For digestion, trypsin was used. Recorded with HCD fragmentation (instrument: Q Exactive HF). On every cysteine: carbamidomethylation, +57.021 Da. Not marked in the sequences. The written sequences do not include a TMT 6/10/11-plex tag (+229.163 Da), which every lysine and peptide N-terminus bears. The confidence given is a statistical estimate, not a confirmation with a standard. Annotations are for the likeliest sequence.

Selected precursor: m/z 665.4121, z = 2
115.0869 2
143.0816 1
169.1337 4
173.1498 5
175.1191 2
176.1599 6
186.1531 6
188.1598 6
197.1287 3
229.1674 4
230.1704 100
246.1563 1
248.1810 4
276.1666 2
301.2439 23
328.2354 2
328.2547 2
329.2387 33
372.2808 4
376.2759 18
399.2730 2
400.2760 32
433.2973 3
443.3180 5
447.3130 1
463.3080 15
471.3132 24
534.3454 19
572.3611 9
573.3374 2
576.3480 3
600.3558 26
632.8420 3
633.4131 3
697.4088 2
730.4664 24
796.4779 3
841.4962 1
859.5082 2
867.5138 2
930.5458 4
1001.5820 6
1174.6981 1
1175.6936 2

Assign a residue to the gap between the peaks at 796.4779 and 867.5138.
It works out to 71.0359, which fits alanine (A) (residue mass 71.0371).

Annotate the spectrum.
y1 at 376.2759, y2 at 463.3080, y3 at 534.3454, y4 at 633.4131, y5 at 730.4664, y6 at 859.5082, y7 at 930.5458, y8 at 1001.5820, b1 at 329.2387, b2 at 400.2760, b3 at 471.3132, b4 at 600.3558, b5 at 697.4088, b6 at 796.4779, b7 at 867.5138, y6-H2O at 841.4962, a1 at 301.2439, a2 at 372.2808, a3 at 443.3180, a4 at 572.3611, internal AA-CO at 115.0869, internal AA at 143.0816, internal PV-CO at 169.1337, internal PV at 197.1287, cleaved tag at 230.1704

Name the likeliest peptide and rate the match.
VAAEPVASK, probability 0.99

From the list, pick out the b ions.
b1, b2, b3, b4, b5, b6 and b7.

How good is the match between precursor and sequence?
We calculate m/z 665.4107, so the error is +2.0 ppm.

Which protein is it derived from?
Light harvesting protein (Lhcf40, R1EIV2), residues 24 to 32 (other genes whose proteins hold it: 1).

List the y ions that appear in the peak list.
y1, y2, y3, y4, y5, y6, y7 and y8.